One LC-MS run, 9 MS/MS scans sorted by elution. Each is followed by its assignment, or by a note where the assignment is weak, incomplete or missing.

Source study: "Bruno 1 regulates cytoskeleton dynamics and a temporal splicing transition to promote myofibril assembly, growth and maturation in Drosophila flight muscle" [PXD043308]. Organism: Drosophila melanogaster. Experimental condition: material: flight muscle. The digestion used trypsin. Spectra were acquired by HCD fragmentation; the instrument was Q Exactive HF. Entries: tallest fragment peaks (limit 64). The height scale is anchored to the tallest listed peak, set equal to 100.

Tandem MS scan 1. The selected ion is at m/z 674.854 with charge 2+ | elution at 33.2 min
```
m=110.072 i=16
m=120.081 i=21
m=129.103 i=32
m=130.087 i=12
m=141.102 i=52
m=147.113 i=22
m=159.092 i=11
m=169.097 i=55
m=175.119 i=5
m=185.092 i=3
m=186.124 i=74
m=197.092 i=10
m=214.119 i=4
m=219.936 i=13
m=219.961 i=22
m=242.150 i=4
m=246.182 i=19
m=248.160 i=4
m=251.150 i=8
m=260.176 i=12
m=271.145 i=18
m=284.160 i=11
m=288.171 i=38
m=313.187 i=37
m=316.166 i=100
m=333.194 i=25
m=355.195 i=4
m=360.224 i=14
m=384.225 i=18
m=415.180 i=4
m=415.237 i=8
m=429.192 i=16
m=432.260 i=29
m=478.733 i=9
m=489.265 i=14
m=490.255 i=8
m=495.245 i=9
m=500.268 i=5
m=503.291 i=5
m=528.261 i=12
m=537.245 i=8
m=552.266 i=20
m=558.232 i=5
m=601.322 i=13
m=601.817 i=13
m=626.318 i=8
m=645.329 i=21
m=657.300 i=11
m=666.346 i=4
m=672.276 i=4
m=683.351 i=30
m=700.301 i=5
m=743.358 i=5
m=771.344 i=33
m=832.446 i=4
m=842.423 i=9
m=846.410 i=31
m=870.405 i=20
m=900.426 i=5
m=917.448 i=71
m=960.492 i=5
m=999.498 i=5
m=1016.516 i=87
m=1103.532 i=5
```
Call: FK[+57.0215]VAYGHENVK
Est. probability: 0.75
Annotation: 147.113 is y1, 246.182 is y2, 360.224 is y3, 489.265 is y4, 626.318 is y5, 683.351 is y6, 846.410 is y7, 917.448 is y8, 1016.516 is y9, 601.322 is y10++, 333.194 is b2, 432.260 is b3, 503.291 is b4, 495.245 is b8++, 1103.532 is b9, 552.266 is b9++, 129.103 is y1-H2O, 130.087 is y1-NH3, 900.426 is y8-NH3, 999.498 is y9-NH3, 316.166 is b2-NH3, 415.237 is b3-NH3, 842.423 is b7-H2O, 666.346 is prec-NH3++, 186.124 is internal NV-CO, 214.119 is internal NV, 110.072 is imm H, 120.081 is imm F

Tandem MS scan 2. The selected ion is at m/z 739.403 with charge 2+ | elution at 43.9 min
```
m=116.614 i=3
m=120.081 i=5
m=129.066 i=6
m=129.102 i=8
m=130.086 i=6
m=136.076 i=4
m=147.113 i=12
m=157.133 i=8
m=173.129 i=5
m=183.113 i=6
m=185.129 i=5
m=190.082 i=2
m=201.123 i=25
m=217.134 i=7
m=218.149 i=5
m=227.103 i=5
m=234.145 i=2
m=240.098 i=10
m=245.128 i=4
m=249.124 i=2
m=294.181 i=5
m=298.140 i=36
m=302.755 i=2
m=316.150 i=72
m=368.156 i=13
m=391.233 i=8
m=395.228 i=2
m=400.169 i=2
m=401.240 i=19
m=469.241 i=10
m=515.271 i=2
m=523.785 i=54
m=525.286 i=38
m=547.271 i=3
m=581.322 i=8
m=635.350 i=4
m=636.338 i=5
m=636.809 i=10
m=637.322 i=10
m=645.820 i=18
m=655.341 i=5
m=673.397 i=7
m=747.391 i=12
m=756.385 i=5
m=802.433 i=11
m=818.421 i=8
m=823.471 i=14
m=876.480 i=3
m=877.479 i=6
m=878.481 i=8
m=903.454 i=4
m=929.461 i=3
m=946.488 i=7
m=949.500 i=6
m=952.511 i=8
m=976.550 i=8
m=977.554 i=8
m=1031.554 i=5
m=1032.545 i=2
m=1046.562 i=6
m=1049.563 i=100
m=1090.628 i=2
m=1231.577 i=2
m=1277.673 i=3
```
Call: LSDIPEGK[+57.0215]SVTFK
Est. probability: 0.75
Annotation: 147.113 is y1, 294.181 is y2, 395.228 is y3, 581.322 is y5, 823.471 is y7, 952.511 is y8, 1049.563 is y9, 525.286 is y9++, 1277.673 is y11, 201.123 is b2, 316.150 is b3, 129.102 is y1-H2O, 130.086 is y1-NH3, 1031.554 is y9-H2O, 1032.545 is y9-NH3, 183.113 is b2-H2O, 298.140 is b3-H2O, 637.322 is b6-H2O, 173.129 is a2, 227.103 is internal PE, 249.124 is internal TF, 469.241 is internal PEGK[+57.0215], 655.341 is internal PEGK[+57.0215]SV, 120.081 is imm F

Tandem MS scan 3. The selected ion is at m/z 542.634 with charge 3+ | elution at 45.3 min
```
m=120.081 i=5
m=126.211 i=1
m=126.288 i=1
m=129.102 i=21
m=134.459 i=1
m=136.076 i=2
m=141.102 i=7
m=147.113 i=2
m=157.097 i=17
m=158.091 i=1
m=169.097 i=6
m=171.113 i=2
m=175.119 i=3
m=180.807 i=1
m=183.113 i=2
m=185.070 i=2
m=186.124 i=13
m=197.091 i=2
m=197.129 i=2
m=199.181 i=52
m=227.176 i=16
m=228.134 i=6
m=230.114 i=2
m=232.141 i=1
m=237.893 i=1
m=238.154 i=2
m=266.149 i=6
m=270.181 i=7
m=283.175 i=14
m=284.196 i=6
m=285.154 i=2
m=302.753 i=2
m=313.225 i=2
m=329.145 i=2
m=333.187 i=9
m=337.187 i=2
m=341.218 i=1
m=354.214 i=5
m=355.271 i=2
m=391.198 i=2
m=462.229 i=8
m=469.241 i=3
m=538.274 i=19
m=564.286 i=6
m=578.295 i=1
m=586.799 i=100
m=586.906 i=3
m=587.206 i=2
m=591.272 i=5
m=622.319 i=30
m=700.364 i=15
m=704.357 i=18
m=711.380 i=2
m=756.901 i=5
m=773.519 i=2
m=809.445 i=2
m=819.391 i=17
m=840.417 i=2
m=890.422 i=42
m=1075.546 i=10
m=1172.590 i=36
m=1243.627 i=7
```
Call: ILGVAPK[+57.0215]ADLEETGR
Est. probability: 0.90
Modified residues: carbamidomethylation on K7
Intensity explained: 87%
Bond coverage: 14 of 14
Taxon: Drosophila melanogaster
Annotation: 175.119 is y1, 232.141 is y2, 333.187 is y3, 462.229 is y4, 591.272 is y5, 704.357 is y6, 819.391 is y7, 890.422 is y8, 1075.546 is y9, 538.274 is y9++, 1172.590 is y10, 586.799 is y10++, 1243.627 is y11, 622.319 is y11++, 700.364 is y13++, 756.901 is y14++, 227.176 is b2, 284.196 is b3, 158.091 is y1-NH3, 578.295 is y10-NH3++, 199.181 is a2, 129.102 is internal GV-CO, 141.102 is internal AP-CO, 157.097 is internal GV, 169.097 is internal AP, 171.113 is internal LG, 228.134 is internal GVA, 270.181 is internal LGV, 283.175 is internal PK[+57.0215], 341.218 is internal LGVA, 354.214 is internal APK[+57.0215], 469.241 is internal PK[+57.0215]AD

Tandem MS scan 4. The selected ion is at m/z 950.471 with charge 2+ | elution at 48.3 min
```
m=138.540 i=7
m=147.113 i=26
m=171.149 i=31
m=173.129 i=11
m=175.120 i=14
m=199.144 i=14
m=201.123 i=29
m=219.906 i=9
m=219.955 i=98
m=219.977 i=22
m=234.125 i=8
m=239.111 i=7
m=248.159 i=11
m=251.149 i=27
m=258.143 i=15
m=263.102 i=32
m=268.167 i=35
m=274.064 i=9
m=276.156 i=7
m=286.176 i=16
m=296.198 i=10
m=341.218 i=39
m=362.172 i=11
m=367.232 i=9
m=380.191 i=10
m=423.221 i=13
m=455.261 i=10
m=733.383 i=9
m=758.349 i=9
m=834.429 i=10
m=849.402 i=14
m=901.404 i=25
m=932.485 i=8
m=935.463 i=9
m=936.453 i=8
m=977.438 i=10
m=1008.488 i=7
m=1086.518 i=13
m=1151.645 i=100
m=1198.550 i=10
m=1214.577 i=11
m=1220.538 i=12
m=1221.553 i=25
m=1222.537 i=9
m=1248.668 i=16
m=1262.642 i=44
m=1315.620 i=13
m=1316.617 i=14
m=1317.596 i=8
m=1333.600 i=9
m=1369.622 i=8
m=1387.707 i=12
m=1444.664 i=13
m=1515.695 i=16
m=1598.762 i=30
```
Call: VVSVAETQK[+57.0215]DESFFEK
Est. probability: 0.70
Annotation: 147.113 is y1, 276.156 is y2, 423.221 is y3, 901.404 is y7, 1086.518 is y8, 1214.577 is y9, 1315.620 is y10, 1444.664 is y11, 1515.695 is y12, 758.349 is y12++, 199.144 is b2, 286.176 is b3, 258.143 is y2-H2O, 268.167 is b3-H2O, 367.232 is b4-H2O, 171.149 is a2, 1316.617 is y10 M+1

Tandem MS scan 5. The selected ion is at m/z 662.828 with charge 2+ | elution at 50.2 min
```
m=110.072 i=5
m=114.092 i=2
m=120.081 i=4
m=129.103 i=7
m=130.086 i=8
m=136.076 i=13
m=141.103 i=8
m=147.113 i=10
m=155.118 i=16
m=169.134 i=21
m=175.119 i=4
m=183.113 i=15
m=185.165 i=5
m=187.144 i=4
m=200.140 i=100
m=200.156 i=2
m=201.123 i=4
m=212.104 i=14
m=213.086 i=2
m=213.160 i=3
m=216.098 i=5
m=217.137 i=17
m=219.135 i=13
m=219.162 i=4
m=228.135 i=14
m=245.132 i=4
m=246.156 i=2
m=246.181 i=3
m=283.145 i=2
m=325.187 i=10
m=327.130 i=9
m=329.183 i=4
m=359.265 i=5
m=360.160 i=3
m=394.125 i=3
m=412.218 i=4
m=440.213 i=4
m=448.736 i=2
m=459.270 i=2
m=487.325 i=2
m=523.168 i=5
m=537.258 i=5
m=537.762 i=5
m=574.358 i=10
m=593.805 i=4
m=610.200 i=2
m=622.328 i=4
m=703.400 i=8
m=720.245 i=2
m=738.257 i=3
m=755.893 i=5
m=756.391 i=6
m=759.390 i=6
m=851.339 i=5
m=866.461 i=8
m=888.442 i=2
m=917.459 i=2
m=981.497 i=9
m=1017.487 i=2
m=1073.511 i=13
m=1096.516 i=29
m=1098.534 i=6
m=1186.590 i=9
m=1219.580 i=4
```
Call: NIDDYESQLVK as its M+1 isotope
Est. probability: 0.99
Modified residues: none
Intensity explained: 50%
Bond coverage: 9 of 10
Taxon: Drosophila melanogaster
Annotation: 147.113 is y1, 246.181 is y2, 359.265 is y3, 487.325 is y4, 574.358 is y5, 703.400 is y6, 866.461 is y7, 981.497 is y8, 1096.516 is y9, 228.135 is b2, 129.103 is y1-H2O, 130.086 is y1-NH3, 200.140 is a2, 185.165 is internal LV-CO, 213.160 is internal LV, 216.098 is internal SQ, 329.183 is internal SQL, 394.125 is internal DDY, 523.168 is internal DDYE, 136.076 is imm Y

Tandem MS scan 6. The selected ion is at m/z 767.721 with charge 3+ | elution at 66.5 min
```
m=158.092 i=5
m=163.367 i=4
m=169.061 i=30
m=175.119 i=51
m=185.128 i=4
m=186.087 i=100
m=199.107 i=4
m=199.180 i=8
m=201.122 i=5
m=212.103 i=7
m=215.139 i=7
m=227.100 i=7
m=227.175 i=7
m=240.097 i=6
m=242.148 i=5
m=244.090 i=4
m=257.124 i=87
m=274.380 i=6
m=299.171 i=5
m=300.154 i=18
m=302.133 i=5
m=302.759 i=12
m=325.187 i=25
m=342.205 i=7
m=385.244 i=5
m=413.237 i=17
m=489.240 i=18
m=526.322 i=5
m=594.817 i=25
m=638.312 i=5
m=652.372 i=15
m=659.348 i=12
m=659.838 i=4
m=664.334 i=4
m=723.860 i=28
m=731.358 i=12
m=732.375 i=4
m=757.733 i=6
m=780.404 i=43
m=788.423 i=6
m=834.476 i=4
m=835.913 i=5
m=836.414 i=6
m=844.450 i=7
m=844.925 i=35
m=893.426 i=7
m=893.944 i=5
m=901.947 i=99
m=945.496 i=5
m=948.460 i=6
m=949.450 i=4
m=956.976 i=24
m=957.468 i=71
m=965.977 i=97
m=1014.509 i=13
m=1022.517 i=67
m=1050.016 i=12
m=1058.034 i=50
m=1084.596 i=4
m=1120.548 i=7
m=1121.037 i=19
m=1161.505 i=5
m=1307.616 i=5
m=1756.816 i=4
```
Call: ANALQNELEESRTLLEQADR as its M+1 isotope
Est. probability: 0.99
Modified residues: none
Intensity explained: 76%
Bond coverage: 12 of 19
Annotation: 175.119 is y1, 489.240 is y4, 844.450 is y7, 945.496 is y8, 594.817 is y10++, 723.860 is y12++, 780.404 is y13++, 844.925 is y14++, 901.947 is y15++, 965.977 is y16++, 1022.517 is y17++, 1058.034 is y18++, 186.087 is b2, 257.124 is b3, 835.913 is y14-H2O++, 893.426 is y15-NH3++, 956.976 is y16-H2O++, 957.468 is y16-NH3++, 169.061 is b2-NH3, 240.097 is b3-NH3, 158.092 is a2, 185.128 is internal AL, 199.180 is internal LL-CO, 215.139 is internal TL, 227.175 is internal LL, 242.148 is internal LQ, 244.090 is internal NE, 299.171 is internal NAL, 836.414 is y14-H2O++ M+1

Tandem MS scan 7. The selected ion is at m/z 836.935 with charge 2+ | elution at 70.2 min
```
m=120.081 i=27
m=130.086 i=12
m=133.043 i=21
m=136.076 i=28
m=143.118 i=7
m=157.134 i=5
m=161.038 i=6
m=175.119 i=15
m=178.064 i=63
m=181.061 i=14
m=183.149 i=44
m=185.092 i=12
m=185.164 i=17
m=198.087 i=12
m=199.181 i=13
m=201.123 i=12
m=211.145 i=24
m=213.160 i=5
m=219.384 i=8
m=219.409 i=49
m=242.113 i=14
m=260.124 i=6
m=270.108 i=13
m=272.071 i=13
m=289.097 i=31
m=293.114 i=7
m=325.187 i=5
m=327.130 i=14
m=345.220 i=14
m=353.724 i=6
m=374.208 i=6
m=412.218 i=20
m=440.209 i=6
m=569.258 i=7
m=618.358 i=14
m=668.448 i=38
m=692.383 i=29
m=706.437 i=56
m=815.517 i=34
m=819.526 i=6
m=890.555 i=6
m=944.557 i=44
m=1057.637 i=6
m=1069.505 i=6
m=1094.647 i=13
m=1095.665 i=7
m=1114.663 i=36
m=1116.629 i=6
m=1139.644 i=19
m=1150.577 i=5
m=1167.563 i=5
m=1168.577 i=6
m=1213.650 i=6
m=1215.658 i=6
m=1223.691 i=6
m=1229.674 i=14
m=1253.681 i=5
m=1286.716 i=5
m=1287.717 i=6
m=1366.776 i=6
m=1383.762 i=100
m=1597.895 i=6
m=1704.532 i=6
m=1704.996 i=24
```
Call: C[+57.0215]QPGDGIEFPLILGR as its M+1 isotope
Est. probability: 0.99
Modified residues: carbamidomethylation on C1
Intensity explained: 43%
Bond coverage: 10 of 14
Taxon: Drosophila melanogaster
Annotation: 175.119 is y1, 345.220 is y3, 668.448 is y6, 815.517 is y7, 944.557 is y8, 1057.637 is y9, 1114.663 is y10, 1229.674 is y11, 1286.716 is y12, 1383.762 is y13, 692.383 is y13++, 289.097 is b2, 272.071 is b2-NH3, 133.043 is a1, 270.108 is internal PGD, 327.130 is internal PGDG, 569.258 is internal PGDGIE, 120.081 is imm F, 1287.717 is y12 M+1

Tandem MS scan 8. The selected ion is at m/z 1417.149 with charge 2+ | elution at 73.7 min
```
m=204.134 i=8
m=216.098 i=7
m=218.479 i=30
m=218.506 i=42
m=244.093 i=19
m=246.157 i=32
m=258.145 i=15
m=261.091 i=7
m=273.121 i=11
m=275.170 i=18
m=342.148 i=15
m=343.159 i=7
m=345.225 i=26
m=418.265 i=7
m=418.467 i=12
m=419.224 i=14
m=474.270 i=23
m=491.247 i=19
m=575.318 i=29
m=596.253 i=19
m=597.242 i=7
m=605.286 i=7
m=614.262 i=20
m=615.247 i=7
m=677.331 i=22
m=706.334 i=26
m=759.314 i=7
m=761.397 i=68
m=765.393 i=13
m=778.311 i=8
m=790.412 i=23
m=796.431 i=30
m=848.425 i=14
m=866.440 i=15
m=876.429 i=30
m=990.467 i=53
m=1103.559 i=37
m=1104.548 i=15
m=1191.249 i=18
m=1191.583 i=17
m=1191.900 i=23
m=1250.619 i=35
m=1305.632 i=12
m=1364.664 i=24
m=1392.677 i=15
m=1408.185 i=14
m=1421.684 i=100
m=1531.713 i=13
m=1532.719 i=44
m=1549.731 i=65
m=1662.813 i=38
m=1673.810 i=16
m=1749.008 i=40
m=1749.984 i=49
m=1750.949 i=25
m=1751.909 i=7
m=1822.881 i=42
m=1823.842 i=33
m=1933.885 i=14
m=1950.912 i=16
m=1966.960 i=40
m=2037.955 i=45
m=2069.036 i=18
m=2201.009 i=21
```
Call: EMVGNTYSQC[+57.0215]IQGNFLNDWTEVAR as its M+1 isotope
Est. probability: 0.98
Modified residues: carbamidomethylation on C10
Intensity explained: 54%
Bond coverage: 18 of 23
Taxon: Drosophila melanogaster
Annotation: 246.157 is y2, 345.225 is y3, 474.270 is y4, 575.318 is y5, 761.397 is y6, 876.429 is y7, 990.467 is y8, 1103.559 is y9, 1250.619 is y10, 1364.664 is y11, 1421.684 is y12, 1549.731 is y13, 1662.813 is y14, 1822.881 is y15, 1950.912 is y16, 2037.955 is y17, 2201.009 is y18, 261.091 is b2, 1531.713 is y13-H2O, 1532.719 is y13-NH3, 1933.885 is y16-NH3, 342.148 is b3-H2O, 614.262 is b6-H2O, 615.247 is b6-NH3, 778.311 is b7-NH3, 216.098 is internal NT, 273.121 is internal GNT

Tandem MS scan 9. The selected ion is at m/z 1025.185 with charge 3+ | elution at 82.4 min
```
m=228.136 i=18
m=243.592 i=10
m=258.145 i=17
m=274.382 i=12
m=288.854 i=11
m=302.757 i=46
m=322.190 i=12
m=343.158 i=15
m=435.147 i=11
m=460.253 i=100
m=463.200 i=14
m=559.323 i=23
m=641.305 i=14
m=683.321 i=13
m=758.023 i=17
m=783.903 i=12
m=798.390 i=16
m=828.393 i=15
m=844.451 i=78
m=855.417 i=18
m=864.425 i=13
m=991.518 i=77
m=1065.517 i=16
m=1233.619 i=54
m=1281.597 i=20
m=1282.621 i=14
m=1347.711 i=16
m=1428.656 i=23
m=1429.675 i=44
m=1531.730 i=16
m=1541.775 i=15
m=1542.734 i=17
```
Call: ALHSPESLTESEFINALNQFGDIVGQQK as its M+1 isotope
Est. probability: 0.90
Modified residues: none
Intensity explained: 63%
Bond coverage: 11 of 27
Taxon: Drosophila melanogaster
Annotation: 460.253 is y4, 559.323 is y5, 844.451 is y8, 991.518 is y9, 1233.619 is y11, 322.190 is b3, 1065.517 is b10, 1281.597 is b12, 641.305 is b12++, 1428.656 is b13, 1541.775 is b14, 828.393 is b15++, 258.145 is y2-NH3, 855.417 is b16-NH3++, 228.136 is internal IN